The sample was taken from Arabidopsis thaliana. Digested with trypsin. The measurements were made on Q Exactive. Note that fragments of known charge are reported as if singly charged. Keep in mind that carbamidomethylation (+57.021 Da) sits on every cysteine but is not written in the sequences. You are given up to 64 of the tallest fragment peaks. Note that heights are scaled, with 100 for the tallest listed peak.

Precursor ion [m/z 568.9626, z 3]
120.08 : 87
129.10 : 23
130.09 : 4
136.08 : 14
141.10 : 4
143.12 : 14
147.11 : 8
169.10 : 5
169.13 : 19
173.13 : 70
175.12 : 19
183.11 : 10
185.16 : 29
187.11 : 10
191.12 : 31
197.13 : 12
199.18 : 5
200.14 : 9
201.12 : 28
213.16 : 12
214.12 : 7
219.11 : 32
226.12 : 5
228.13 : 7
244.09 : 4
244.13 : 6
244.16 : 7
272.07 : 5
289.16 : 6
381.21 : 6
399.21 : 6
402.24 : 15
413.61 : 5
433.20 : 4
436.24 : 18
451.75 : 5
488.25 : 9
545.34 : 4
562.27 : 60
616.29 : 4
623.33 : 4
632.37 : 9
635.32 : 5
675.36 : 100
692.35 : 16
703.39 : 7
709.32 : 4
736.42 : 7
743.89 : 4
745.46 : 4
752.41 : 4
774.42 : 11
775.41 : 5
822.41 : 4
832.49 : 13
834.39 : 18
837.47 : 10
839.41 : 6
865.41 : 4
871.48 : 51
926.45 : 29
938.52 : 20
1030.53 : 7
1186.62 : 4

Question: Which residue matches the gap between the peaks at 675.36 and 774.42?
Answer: The gap is 99.06, which matches valine (V), residue mass 99.07.

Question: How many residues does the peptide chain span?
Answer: Its length is 15 residues.

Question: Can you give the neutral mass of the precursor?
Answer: The m/z less the proton mass (1.00728), all multiplied by 3, is 1703.866 Da.

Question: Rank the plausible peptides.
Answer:
1. FAVDKDGTPVLCLNR | high, 99%

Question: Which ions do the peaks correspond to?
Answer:
mz,ion
675.36,y(5)
120.08,immonium F
562.27,y(4)
871.48,y(7)
219.11,b(2)
191.12,a(2)
185.16,int(VL-28)
169.13,int(PV-28)
175.12,y(1)
436.24,y(7)^2
834.39,b(8)
402.24,y(3)
213.16,int(VL)
197.13,int(PV)
774.42,y(6)
200.14,int(LN-28)
228.13,int(LN)
289.16,y(2)
244.13,int(DK)
433.20,b(4)

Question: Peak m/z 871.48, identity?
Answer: The annotation at m/z 871.48 is y(7), which stands for the last 7 residues (PVLCLNR), charge 1+.